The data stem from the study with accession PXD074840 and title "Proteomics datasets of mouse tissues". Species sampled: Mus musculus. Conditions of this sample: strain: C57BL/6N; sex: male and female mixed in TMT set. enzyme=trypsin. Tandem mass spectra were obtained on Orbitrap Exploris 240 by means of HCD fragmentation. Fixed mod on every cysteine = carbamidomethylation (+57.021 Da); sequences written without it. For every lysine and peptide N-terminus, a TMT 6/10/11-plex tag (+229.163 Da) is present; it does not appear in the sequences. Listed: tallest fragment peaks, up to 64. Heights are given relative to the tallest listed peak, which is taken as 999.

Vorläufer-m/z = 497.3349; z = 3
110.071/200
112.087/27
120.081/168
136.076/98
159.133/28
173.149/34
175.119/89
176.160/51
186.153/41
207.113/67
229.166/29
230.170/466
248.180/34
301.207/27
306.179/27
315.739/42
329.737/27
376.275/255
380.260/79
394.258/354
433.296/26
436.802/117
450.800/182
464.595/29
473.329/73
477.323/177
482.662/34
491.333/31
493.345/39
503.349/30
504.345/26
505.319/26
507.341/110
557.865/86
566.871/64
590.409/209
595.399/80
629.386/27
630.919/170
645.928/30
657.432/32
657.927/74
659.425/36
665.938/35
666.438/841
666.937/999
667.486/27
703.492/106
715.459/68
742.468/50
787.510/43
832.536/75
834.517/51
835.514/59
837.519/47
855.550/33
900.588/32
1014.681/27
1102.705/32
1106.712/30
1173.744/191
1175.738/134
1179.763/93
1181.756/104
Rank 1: AKEILTK, probability 95%
Precursor error: -1.3 ppm | Bond coverage: 6 of 6 | Precursor neutral mass: 1488.983 Da | Order not fixed by the main ion series: none
Peak identities: intact tag 230.170, b3++ 394.258, y1 376.275, y3 590.409, b4++ 450.800, y2 477.323, b5++ 507.341, y4 703.492, b6++ 557.865, y6++ 595.399, y5 832.536, b3 787.510, b4 900.588, precursor-H2O+++ 491.333, b2++ 329.737, b1 301.207